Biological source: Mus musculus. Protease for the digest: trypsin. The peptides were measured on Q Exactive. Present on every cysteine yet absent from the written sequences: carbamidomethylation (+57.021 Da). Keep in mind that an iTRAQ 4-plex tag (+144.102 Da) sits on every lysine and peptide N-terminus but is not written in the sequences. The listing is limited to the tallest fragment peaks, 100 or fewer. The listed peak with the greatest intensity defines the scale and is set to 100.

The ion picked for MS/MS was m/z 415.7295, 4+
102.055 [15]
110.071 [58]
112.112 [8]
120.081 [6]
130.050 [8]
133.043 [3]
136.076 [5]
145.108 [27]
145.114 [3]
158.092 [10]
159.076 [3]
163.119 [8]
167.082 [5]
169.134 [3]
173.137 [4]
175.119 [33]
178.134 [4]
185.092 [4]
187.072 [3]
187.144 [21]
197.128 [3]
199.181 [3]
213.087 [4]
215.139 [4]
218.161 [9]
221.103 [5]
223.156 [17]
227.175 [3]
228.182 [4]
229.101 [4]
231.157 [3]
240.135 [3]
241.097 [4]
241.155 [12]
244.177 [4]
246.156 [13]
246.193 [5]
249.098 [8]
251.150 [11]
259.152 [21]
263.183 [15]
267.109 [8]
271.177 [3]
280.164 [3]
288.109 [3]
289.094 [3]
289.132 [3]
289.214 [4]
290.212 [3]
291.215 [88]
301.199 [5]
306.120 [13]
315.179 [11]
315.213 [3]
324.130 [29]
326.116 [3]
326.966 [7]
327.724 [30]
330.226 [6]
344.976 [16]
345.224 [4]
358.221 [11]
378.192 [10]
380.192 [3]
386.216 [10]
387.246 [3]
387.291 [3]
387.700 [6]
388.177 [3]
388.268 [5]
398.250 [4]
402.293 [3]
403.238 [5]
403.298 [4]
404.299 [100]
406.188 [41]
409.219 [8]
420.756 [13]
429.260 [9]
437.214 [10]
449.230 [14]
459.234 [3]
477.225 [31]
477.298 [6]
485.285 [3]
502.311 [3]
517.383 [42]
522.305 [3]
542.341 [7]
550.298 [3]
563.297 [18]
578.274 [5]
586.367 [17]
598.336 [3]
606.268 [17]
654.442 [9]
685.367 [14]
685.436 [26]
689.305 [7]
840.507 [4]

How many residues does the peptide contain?
A total of 12 residues.

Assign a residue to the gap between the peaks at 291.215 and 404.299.
Peak-to-peak difference 113.084; matches leucine or isoleucine (L/I), residue mass 113.084.

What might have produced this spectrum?
TCAETLGEHIIK (99%)

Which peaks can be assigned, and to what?
404.299 is y(2), 291.215 is y(1), 110.071 is H immonium, 517.383 is y(3), 406.188 is b(2), 477.225 is b(3), 327.724 is y(4)++, 324.130 is int. GEH, 145.108 is tag ion, 187.144 is int. TL-CO, 606.268 is b(4), 223.156 is int. HI-CO, 102.055 is E immonium, 449.230 is a(3), 306.120 is int. GEH-H2O, 246.156 is b(1), 420.756 is y(6)++, 251.150 is int. HI, 437.214 is int. LGEH, 378.192 is a(2), 218.161 is a(1), 654.442 is y(4), 267.109 is int. EH, 249.098 is int. EH-H2O, 689.305 is b(5)-H2O, 477.298 is y(7)++, 578.274 is a(4), 840.507 is y(6), 215.139 is int. TL, 199.181 is int. II-CO, 388.177 is b(2)-H2O, 133.043 is C(cam) immonium, 380.192 is int. EHI, 159.076 is int. GE-CO, 227.175 is int. II, 187.072 is int. GE, 197.128 is int. TL-H2O